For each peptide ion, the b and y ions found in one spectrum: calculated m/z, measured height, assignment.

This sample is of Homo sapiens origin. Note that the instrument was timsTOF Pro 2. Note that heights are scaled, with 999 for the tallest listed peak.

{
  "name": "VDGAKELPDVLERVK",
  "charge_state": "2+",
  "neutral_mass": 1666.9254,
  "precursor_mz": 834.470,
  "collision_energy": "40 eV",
  "moz": [1325.779, 1197.684, 1068.641, 955.557, 810.436, 743.477, 713.383, 644.409, 600.299, 531.325],
  "height": [305, 463, 341, 524, 366, 804, 719, 457, 426, 999],
  "label": ["y11", "y10", "y9", "y8", "b8", "y6", "b7", "y5", "b6", "y4"]
}

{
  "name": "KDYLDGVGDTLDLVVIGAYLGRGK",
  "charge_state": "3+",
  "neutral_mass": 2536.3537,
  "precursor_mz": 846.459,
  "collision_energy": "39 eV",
  "moz": [1405.685, 1360.795, 1245.768, 1033.615, 934.547, 873.991, 848.415, 845.480, 821.463, 791.393, 787.967, 764.441, 693.404, 692.325, 646.804, 635.304, 566.846, 517.311, 467.777],
  "height": [99, 879, 71, 666, 262, 850, 482, 581, 609, 716, 142, 539, 786, 808, 581, 361, 999, 893, 850],
  "label": ["b13", "y13", "y12", "y10", "y9", "y17²⁺", "b8", "y16²⁺", "y8", "b7", "y15²⁺", "y7", "y6", "b6", "b12²⁺", "b5", "y11²⁺", "y10²⁺", "y9²⁺"]
}

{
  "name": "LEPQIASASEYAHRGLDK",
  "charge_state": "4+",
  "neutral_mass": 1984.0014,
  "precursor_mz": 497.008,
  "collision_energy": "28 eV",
  "moz": [1189.573, 1175.580, 1088.548, 959.506, 823.418, 805.900, 796.442, 759.389, 739.398, 725.405, 702.847, 667.328, 652.366, 623.812, 588.346, 588.294, 581.329, 544.778, 480.257, 468.245, 432.245, 375.224, 363.206, 243.134],
  "height": [262, 204, 317, 286, 306, 255, 360, 439, 357, 223, 694, 501, 235, 415, 235, 999, 270, 274, 599, 411, 357, 219, 490, 231],
  "label": ["b11", "y10", "y9", "y8", "y15²⁺", "b15²⁺", "y7", "y14²⁺", "b7", "y6", "y13²⁺", "y12²⁺", "b6", "y11²⁺", "y5", "y10²⁺", "b5", "y9²⁺", "y8²⁺", "b4", "y4", "y3", "y6²⁺", "b2"]
}

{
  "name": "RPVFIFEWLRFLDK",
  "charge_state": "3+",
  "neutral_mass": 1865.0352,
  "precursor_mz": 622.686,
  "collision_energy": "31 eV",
  "moz": [1253.668, 1188.656, 1106.599, 1075.572, 977.557, 889.493, 860.472, 855.474, 802.959, 791.477, 760.450, 757.414, 746.417, 678.393, 672.882, 613.382, 594.832, 553.803, 522.292, 500.298, 489.282, 445.250, 353.230, 307.195, 262.140],
  "height": [400, 364, 323, 452, 400, 570, 976, 552, 999, 599, 276, 529, 588, 382, 552, 546, 776, 840, 341, 447, 752, 694, 382, 928, 452],
  "label": ["y9", "b9", "y8", "b8", "y7", "b7", "b13²⁺", "y13²⁺", "b12²⁺", "y6", "b6", "y11²⁺", "b11²⁺", "y5", "b10²⁺", "b5", "b9²⁺", "y8²⁺", "y4", "b4", "y7²⁺", "b7²⁺", "b3", "b5²⁺", "y2"]
}

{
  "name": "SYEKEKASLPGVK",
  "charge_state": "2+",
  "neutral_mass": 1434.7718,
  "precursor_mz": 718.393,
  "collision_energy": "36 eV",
  "moz": [1190.605, 1056.641, 1036.531, 928.546, 923.447, 836.415, 799.504, 765.378, 671.409, 637.283, 400.255],
  "height": [524, 624, 999, 699, 366, 716, 300, 483, 924, 691, 991],
  "label": ["b11", "y10", "b9", "y9", "b8", "b7", "y8", "b6", "y7", "b5", "y4"]
}

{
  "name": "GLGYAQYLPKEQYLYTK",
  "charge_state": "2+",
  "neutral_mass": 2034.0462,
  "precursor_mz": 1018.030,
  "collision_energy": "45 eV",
  "moz": [1220.631, 1169.620, 815.430, 687.371, 590.293, 462.235, 411.224],
  "height": [720, 581, 925, 540, 852, 999, 761],
  "label": ["b11", "y9", "y6", "y5", "b6", "b5", "y3"]
}

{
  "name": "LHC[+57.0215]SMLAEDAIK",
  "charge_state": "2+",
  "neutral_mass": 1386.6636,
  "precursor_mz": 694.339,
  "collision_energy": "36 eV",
  "moz": [1137.528, 1128.481, 977.497, 890.465, 759.425, 742.337, 646.341, 629.253, 575.304, 498.213, 446.261, 411.181, 331.234, 260.197, 251.150],
  "height": [385, 229, 507, 229, 443, 492, 443, 556, 234, 697, 439, 595, 639, 351, 999],
  "label": ["y10", "b10", "y9", "y8", "y7", "b6", "y6", "b5", "y5", "b4", "y4", "b3", "y3", "y2", "b2"]
}

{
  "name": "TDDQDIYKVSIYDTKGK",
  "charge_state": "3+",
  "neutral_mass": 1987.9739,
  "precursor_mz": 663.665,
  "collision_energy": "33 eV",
  "moz": [1301.710, 1165.537, 1138.647, 1078.505, 1010.552, 979.437, 944.470, 911.483, 886.957, 851.342, 829.443, 824.451, 765.414, 711.367, 707.901, 688.278, 651.359, 583.272, 575.194, 548.304, 539.756, 505.779, 490.222, 456.245, 433.277, 412.729, 332.109, 274.656],
  "height": [159, 118, 159, 36, 168, 214, 334, 290, 999, 230, 243, 403, 255, 600, 290, 228, 459, 154, 353, 267, 320, 67, 142, 276, 255, 348, 317, 389],
  "label": ["y11", "b10", "y10", "b9", "y9", "b8", "y16²⁺", "y8", "y15²⁺", "b7", "y14²⁺", "y7", "y13²⁺", "y6", "y12²⁺", "b6", "y11²⁺", "b10²⁺", "b5", "y5", "b9²⁺", "y9²⁺", "b8²⁺", "y8²⁺", "y4", "y7²⁺", "b3", "y5²⁺"]
}

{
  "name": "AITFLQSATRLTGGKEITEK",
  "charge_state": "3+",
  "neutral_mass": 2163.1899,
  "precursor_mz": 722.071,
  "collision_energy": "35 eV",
  "moz": [1490.817, 1303.737, 1202.689, 1009.549, 990.542, 962.515, 940.018, 866.484, 861.468, 809.942, 804.446, 773.441, 761.419, 745.912, 702.396, 674.387, 666.878, 652.372, 619.330, 616.354, 546.329, 490.287, 433.245, 377.203, 286.176],
  "height": [257, 229, 243, 233, 994, 131, 733, 999, 420, 318, 261, 527, 471, 752, 434, 252, 625, 607, 331, 453, 378, 453, 257, 443, 471],
  "label": ["y14", "b12", "b11", "b19²⁺", "y18²⁺", "y9", "y17²⁺", "y16²⁺", "y8", "y15²⁺", "y7", "b15²⁺", "b7", "y14²⁺", "y13²⁺", "b6", "y12²⁺", "b12²⁺", "y5", "y11²⁺", "b5", "y4", "b4", "y3", "b3"]
}

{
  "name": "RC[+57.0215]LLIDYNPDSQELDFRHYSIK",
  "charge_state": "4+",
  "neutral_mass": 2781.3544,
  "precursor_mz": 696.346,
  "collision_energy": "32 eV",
  "moz": [1218.574, 1120.535, 1063.993, 1048.524, 1006.479, 990.462, 950.521, 934.482, 924.947, 916.928, 867.926, 859.414, 819.400, 771.418, 761.886, 718.370, 674.322, 656.391, 654.341, 647.351, 589.819, 573.292, 543.307, 533.277, 510.292, 475.764, 430.223, 386.213, 347.229, 317.139, 272.157],
  "height": [52, 163, 212, 189, 52, 206, 212, 113, 342, 215, 611, 565, 377, 999, 108, 87, 197, 535, 184, 394, 199, 277, 444, 262, 277, 330, 345, 215, 141, 139, 280],
  "label": ["b19²⁺", "y18²⁺", "y17²⁺", "b8", "y16²⁺", "b16²⁺", "y7", "b7", "y15²⁺", "b15²⁺", "y14²⁺", "b14²⁺", "y13²⁺", "b6", "y12²⁺", "y11²⁺", "b11²⁺", "b5", "y10²⁺", "y5", "y9²⁺", "b9²⁺", "b4", "y8²⁺", "y4", "y7²⁺", "b3", "b6²⁺", "y3", "b2", "b4²⁺"]
}

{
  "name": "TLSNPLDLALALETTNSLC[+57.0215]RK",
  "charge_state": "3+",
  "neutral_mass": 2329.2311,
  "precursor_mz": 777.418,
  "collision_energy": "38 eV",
  "moz": [1476.784, 1405.747, 1292.663, 1221.626, 1108.542, 1058.557, 1015.041, 979.499, 958.020, 925.499, 909.493, 878.451, 854.462, 852.951, 795.438, 777.404, 741.378, 738.896, 703.377, 663.361, 646.835, 626.351, 576.329, 554.774, 513.267, 490.253, 463.245, 439.729, 416.214, 302.171],
  "height": [356, 534, 376, 383, 616, 944, 547, 452, 828, 171, 62, 616, 534, 630, 951, 226, 438, 616, 691, 999, 938, 410, 773, 568, 438, 855, 417, 800, 691, 472],
  "label": ["y13", "y12", "y11", "y10", "y9", "y19²⁺", "y18²⁺", "y8", "y17²⁺", "b9", "y16²⁺", "y7", "b8", "y15²⁺", "y14²⁺", "y6", "b7", "y13²⁺", "y12²⁺", "y5", "y11²⁺", "b6", "y4", "y9²⁺", "b5", "y8²⁺", "y3", "y7²⁺", "b4", "b3"]
}

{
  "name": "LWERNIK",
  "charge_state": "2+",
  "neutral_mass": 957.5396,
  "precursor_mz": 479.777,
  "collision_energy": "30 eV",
  "moz": [845.463, 812.441, 699.357, 659.383, 585.314, 530.341, 429.213, 374.240, 300.171],
  "height": [999, 269, 679, 920, 379, 525, 310, 288, 379],
  "label": ["y6", "b6", "b5", "y5", "b4", "y4", "b3", "y3", "b2"]
}